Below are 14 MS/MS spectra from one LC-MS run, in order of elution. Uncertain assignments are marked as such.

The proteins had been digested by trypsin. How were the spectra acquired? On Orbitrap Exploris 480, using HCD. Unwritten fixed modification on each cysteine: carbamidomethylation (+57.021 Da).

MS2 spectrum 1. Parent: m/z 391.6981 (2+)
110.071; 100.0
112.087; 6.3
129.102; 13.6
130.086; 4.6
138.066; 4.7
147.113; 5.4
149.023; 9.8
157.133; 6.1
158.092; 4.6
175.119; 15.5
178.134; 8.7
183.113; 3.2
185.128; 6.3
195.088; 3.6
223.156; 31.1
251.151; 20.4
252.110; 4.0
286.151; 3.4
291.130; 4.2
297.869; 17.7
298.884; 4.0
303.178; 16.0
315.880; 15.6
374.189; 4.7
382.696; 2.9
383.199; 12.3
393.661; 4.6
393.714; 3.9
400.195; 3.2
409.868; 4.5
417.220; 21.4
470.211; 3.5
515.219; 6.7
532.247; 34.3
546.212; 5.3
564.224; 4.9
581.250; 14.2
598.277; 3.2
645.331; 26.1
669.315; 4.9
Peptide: HLN[+0.9840]NGAR
Probability: 0.90
Next best: HLNN[+0.9840]GAR (0.10)
These differ only in where the modification sits.
Matched peaks, assuming the first: y1 (175.12); y3 (303.18); y4 (417.22); y5 (532.25); y6 (645.33); b2 (251.15); y1-NH3 (158.09); y3-NH3 (286.15); y4-NH3 (400.20); y5-NH3 (515.22); a2 (223.16); precursor-H2O++ (382.70); imm. H (110.07); imm. R-NH3 (112.09)

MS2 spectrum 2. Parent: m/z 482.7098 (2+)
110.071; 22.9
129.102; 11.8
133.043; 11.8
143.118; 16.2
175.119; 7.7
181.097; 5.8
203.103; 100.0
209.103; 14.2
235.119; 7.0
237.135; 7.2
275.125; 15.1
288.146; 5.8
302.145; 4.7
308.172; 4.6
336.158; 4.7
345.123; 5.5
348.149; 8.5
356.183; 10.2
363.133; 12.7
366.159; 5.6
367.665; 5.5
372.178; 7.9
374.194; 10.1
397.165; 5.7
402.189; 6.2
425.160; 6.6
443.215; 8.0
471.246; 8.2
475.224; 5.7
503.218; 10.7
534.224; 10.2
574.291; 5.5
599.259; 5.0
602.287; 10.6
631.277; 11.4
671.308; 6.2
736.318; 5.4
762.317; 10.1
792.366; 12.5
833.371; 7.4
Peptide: MPHHVCPS
Probability: 0.99
Matched peaks: y2 (203.10); y3 (363.13); y5 (599.26); y6 (736.32); y7 (833.37); b3 (366.16); b4 (503.22); b5 (602.29); b6 (762.32); y3-H2O (345.12); b3-H2O (348.15); a4 (475.22); a5 (574.29); internal-PH (235.12); internal-HV (237.14); internal-HH (275.13); internal-PHH (372.18); internal-HHV (374.19); internal-HVC (397.17); internal-PHHV (471.25); internal-HHVC (534.22); internal-PHHVC (631.28); imm. H (110.07); imm. C(cam) (133.04)

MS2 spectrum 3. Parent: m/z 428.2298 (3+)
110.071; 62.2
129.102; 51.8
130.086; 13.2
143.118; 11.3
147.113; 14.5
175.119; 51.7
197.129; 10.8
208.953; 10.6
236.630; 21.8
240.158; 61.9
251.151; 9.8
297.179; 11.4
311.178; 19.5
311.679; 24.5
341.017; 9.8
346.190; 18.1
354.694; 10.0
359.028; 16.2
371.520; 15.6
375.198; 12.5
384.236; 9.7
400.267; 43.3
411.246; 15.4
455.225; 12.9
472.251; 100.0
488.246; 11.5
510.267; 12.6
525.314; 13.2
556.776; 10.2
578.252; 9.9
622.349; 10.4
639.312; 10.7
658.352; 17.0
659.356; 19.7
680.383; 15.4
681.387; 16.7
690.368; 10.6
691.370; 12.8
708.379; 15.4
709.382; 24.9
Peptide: EIREETGIHAK
Probability: 0.60
Matched peaks: y1 (147.11); y5 (525.31); y1-H2O (129.10); y1-NH3 (130.09); b4-H2O (510.27); b5-H2O (639.31); imm. H (110.07)

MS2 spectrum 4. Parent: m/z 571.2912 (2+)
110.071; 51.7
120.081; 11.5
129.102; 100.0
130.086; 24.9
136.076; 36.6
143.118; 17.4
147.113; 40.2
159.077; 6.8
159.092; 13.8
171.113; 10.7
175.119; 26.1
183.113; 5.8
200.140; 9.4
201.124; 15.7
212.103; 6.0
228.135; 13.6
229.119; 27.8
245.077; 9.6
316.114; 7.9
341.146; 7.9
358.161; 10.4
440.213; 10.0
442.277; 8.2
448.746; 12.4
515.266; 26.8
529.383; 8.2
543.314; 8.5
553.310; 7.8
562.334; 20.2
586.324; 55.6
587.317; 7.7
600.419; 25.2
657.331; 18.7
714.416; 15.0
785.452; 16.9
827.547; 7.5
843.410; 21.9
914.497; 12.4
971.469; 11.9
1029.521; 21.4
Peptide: VAGAWAPEGQR
Probability: 0.99
Matched peaks: y1 (175.12); y6 (657.33); y7 (843.41); y9 (971.47); b2 (171.11); b3 (228.14); a2 (143.12); a3 (200.14); imm. W (159.09)

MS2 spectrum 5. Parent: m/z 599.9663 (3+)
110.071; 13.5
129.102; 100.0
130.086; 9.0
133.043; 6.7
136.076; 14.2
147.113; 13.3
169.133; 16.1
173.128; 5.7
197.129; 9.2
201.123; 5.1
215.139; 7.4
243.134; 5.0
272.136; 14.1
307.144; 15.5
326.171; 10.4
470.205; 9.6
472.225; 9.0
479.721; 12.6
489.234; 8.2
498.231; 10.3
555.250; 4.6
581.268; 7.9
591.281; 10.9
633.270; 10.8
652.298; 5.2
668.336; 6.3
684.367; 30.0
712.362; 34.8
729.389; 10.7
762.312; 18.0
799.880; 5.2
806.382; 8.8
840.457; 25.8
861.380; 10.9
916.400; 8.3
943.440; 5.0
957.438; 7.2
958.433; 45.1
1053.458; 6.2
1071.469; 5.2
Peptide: RDPETLKPVEYYCK
Probability: 0.99
Matched peaks: y1 (147.11); y2 (307.14); y3 (470.21); y4 (633.27); y5 (762.31); y6 (861.38); y7 (958.43); y7++ (479.72); b2 (272.14); b4 (498.23); b6 (712.36); b7 (840.46); y1-H2O (129.10); y1-NH3 (130.09); b5-H2O (581.27); a6 (684.37); internal-PV-CO (169.13); internal-PV (197.13); internal-TL (215.14); internal-PVE (326.17); internal-PVEY (489.23); internal-PVEYY (652.30); imm. C(cam) (133.04); imm. Y (136.08)

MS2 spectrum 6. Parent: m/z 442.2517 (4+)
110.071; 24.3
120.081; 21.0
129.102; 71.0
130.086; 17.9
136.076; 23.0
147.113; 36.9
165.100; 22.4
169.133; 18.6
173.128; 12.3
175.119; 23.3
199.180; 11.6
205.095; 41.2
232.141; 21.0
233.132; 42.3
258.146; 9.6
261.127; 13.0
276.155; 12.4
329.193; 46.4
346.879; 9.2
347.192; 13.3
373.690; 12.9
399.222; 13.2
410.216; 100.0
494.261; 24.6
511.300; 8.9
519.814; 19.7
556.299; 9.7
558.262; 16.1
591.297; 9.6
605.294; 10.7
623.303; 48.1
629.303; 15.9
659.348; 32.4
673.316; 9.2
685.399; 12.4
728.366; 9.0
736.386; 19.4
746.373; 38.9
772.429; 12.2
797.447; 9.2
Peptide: KLPHIAHIQVADNPGR
Probability: 0.90
Matched peaks: y1 (175.12); y2 (232.14); y3 (329.19); y3++ (165.10); y5 (558.26); y6 (629.30); y7 (728.37); b9++ (519.81); b9+++ (346.88); b9-NH3++ (511.30); internal-PHIAH (556.30); imm. H (110.07)

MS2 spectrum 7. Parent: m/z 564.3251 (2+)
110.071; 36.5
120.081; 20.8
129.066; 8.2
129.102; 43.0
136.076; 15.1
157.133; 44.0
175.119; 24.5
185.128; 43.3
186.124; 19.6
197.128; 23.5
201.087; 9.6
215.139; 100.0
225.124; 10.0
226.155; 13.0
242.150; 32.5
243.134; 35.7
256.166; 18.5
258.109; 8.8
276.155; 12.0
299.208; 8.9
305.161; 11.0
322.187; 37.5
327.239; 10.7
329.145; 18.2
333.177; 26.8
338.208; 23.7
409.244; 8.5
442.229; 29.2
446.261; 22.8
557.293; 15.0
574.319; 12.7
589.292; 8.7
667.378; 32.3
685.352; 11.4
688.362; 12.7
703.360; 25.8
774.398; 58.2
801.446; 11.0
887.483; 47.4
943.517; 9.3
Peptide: ALAALVENAQK
Probability: 0.90
Matched peaks: y5 (589.29); y6 (688.36); y7 (801.45); y9 (943.52); b2 (185.13); b3 (256.17); y1-H2O (129.10); a2 (157.13)

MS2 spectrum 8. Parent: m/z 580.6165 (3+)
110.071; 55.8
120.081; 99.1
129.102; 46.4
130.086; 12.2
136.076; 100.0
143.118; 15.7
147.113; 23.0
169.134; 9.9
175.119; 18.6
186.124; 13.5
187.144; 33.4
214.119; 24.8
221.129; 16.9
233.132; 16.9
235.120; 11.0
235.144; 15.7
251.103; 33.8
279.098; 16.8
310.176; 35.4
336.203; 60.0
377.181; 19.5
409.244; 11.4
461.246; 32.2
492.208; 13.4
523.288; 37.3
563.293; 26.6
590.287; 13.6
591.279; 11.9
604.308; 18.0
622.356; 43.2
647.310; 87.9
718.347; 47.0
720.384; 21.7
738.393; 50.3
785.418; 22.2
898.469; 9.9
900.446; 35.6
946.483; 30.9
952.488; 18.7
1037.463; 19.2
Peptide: TFQNLVN[+0.9840]GFAGESQAR
Probability: 0.90
Matched peaks: y1 (175.12); y4 (461.25); y5 (590.29); y6 (647.31); y7 (718.35); y10 (1037.46); b3 (377.18); b5 (604.31); a2 (221.13); imm. F (120.08)

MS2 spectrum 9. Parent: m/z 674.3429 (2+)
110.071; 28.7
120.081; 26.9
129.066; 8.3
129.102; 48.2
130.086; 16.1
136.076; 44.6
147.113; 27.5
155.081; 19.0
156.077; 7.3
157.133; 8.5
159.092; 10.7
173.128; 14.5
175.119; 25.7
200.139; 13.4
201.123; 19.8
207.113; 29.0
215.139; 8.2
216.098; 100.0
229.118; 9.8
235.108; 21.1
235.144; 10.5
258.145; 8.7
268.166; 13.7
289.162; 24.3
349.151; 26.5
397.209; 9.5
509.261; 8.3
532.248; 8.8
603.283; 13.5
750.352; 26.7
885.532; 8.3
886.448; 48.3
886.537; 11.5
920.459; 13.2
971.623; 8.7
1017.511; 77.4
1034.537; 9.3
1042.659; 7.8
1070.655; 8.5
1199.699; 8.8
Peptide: TNIPGIFAAGDNR via the M+2 peak
Probability: 0.65
Next best: TN[+0.9840]IPGIFAAGDNR via the M+1 peak (0.25)
A deamidated peptide is hard to tell from a heavier isotope of the unmodified one.
Matched peaks, assuming the first: y1 (175.12); y2 (289.16); y5 (532.25); y6 (603.28); y7 (750.35); y9 (920.46); y10 (1017.51); y10++ (509.26); b2 (216.10); internal-IPG (268.17); imm. F (120.08)

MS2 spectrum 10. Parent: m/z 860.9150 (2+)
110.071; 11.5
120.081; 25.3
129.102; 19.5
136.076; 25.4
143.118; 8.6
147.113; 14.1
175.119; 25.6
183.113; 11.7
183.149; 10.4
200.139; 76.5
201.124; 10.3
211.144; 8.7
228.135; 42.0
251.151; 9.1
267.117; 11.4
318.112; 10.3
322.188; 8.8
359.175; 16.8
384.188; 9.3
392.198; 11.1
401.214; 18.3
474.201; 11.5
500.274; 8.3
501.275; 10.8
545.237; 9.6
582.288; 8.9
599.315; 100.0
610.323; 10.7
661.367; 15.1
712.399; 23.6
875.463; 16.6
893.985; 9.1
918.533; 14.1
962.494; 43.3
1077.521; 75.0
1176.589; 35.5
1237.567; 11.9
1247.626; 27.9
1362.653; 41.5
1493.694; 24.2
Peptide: NLMDAVDSYIPTPER
Probability: 0.99
Matched peaks: y1 (175.12); y3 (401.21); y5 (599.32); y6 (712.40); y7 (875.46); y8 (962.49); y9 (1077.52); y10 (1176.59); y11 (1247.63); y12 (1362.65); y13 (1493.69); b2 (228.14); b3 (359.18); b4 (474.20); b5 (545.24); y3-NH3 (384.19); y5-NH3 (582.29); a2 (200.14); internal-IP-CO (183.15); internal-IP (211.14); internal-MDA (318.11); imm. Y (136.08)

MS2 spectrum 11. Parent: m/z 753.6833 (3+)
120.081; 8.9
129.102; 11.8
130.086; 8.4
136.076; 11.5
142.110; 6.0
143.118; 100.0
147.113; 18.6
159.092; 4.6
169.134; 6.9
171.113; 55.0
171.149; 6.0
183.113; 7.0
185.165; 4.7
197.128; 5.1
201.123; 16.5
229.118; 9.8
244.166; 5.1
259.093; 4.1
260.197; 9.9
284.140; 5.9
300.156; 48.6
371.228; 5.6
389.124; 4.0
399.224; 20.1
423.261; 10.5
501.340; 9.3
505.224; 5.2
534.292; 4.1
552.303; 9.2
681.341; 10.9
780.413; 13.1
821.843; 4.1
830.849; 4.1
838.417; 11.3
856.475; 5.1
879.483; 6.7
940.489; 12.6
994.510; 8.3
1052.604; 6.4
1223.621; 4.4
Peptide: NNCPVCEEMAPVLEELQPK via the M+2 peak
Probability: 0.75
Matched peaks: y1 (147.11); y2 (244.17); y7 (856.48); y9 (1052.60); b3 (389.12); y1-H2O (129.10); y1-NH3 (130.09)

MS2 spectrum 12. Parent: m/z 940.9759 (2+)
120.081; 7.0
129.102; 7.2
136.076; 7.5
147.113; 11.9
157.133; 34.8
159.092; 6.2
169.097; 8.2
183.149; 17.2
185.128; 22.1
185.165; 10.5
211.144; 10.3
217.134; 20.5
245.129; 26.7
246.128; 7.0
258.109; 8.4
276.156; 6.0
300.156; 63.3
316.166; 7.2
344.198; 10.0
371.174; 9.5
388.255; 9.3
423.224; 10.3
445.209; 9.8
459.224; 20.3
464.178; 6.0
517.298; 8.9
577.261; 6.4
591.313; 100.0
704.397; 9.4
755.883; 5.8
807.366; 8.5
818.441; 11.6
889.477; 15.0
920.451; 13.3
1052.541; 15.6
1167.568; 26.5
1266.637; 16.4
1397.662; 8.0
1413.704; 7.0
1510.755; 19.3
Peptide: AIDAPFVDYANIPAFEK
Probability: 0.99
Matched peaks: y1 (147.11); y2 (276.16); y3 (423.22); y5 (591.31); y6 (704.40); y7 (818.44); y8 (889.48); y9 (1052.54); y10 (1167.57); y11 (1266.64); y12 (1413.70); y13 (1510.76); y13++ (755.88); b2 (185.13); b3 (300.16); y1-H2O (129.10); a2 (157.13); internal-AP (169.10); internal-IP-CO (183.15); internal-IP (211.14); internal-PF-CO (217.13); internal-PF (245.13); internal-APF (316.17); internal-PFV (344.20); internal-PAFE (445.21); internal-PFVD (459.22); internal-DYAN (464.18); imm. F (120.08); imm. Y (136.08)

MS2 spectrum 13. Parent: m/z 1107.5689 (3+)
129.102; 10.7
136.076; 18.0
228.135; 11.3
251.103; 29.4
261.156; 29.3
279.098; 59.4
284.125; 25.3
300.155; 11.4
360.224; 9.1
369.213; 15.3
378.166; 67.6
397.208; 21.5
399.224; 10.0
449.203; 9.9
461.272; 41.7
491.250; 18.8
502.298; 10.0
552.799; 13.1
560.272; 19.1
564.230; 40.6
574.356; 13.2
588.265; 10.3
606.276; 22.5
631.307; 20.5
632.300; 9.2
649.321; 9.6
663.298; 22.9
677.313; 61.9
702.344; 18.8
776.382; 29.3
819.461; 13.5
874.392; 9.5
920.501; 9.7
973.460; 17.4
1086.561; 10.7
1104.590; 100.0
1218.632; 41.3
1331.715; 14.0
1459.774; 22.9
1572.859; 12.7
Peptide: DYVIDAVPDAIYAAN[+0.9840]GVLGALNPSTSSAITVNK
Probability: 0.90
Matched peaks: y2 (261.16); y3 (360.22); y4 (461.27); y5 (574.36); y8 (819.46); y9 (920.50); y11 (1104.59); y11++ (552.80); y12 (1218.63); y13 (1331.72); y15 (1459.77); y16 (1572.86); b2 (279.10); b3 (378.17); b4 (491.25); b5 (606.28); b6 (677.31); b7 (776.38); y1-H2O (129.10); b5-H2O (588.27); a2 (251.10); a6 (649.32); internal-LN (228.14); internal-PDA (284.13); internal-IDA (300.16); internal-PDAI (397.21); internal-VIDA (399.22); internal-PDAIY (560.27); internal-PDAIYA (631.31); imm. Y (136.08)

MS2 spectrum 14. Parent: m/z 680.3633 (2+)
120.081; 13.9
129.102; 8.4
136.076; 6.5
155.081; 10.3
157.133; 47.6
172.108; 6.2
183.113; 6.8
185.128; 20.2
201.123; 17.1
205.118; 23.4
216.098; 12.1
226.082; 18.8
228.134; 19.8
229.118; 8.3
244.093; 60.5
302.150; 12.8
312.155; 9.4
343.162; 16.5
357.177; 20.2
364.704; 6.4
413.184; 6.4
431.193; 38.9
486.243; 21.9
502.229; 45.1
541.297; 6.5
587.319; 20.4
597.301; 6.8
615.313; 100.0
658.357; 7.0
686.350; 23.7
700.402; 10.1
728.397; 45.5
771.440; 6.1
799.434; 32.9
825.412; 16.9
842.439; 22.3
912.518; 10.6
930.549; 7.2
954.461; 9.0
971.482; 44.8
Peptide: ALPGFEALINEVS
Probability: 0.99
Matched peaks: y2 (205.12); b2 (185.13); b6 (615.31); b7 (686.35); b8 (799.43); b9 (912.52); b6-H2O (597.30); a2 (157.13); a6 (587.32); a7 (658.36); a8 (771.44); internal-PGF (302.15); internal-NEV (343.16); internal-INE (357.18); internal-PGFE (431.19); internal-PGFEA (502.23); imm. F (120.08)